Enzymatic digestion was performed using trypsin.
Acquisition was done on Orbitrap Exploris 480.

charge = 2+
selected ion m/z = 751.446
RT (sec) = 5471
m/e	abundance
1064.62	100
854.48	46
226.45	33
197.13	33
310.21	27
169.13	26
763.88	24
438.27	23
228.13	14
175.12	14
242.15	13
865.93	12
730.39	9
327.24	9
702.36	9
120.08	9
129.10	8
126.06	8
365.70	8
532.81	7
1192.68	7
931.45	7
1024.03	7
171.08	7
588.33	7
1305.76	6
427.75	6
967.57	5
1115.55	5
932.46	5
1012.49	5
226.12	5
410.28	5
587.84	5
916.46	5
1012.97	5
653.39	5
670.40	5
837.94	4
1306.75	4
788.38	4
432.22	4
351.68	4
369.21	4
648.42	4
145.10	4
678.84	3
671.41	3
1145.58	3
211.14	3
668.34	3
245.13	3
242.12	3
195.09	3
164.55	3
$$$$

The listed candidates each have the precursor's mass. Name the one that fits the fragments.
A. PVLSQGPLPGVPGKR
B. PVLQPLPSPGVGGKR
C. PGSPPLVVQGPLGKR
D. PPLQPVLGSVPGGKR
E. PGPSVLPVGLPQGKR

Result: B, PVLQPLPSPGVGGKR.

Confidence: confident
Assigned peaks: 169.13 is a2, 175.12 is y1, 197.13 is b2, 211.14 is internal-PL, 226.12 is internal-QP, 242.15 is internal-LQ, 310.21 is b3, 410.28 is a4, 427.75 is y9^2, 438.27 is b4, 532.81 is y11^2, 587.84 is y12-18^2, 588.33 is y12-17^2, 648.42 is b6, 653.39 is y13^2, 670.40 is y7, 854.48 is y9, 967.57 is y10, 1064.62 is y11, 1192.68 is y12, 1305.76 is y13